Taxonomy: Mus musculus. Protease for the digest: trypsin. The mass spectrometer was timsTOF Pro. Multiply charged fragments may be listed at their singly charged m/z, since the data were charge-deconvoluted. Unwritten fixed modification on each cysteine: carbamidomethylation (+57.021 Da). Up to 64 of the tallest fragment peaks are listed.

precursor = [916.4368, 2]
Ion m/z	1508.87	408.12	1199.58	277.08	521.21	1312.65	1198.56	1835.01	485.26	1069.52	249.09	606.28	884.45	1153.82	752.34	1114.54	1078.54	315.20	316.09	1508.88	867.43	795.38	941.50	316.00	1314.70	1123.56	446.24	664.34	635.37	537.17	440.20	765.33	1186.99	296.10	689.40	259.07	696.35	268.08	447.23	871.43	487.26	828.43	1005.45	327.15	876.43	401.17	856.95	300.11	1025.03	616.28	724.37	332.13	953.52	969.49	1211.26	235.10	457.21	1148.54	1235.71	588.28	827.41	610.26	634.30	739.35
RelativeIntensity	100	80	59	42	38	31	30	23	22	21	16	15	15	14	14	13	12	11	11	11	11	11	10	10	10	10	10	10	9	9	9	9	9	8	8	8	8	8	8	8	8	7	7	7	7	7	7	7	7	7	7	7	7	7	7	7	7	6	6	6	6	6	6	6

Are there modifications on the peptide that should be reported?
Yes, namely oxidation on M1.

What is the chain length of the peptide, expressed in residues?
The peptide is 15 residues long.

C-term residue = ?
Lysine (K)

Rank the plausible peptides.
M[Oxidation]EMLIEELYAFMPAK
How sure: firm, 98%
Not ruled out: none in contention

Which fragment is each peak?
249.09 (a2), 259.07 (b2-18), 277.08 (b2), 315.20 (y3), 408.12 (b3), 446.24 (y4), 457.21 (b4-64), 485.26 (internal LIEE), 487.26 (internal EMLI), 521.21 (b4), 616.28 (b5-18), 634.30 (b5), 664.34 (y6), 827.41 (y7), 1005.45 (b8), 1069.52 (y9), 1198.56 (y10)

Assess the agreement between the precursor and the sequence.
From the calculated m/z, 916.4376, an error of -0.8 ppm follows.

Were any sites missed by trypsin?
Zero.

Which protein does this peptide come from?
Protein chibby homolog 2 (Cby2, Q32MG2), residues 421 to 435.

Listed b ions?
b2, b3, b4, b5 and b8.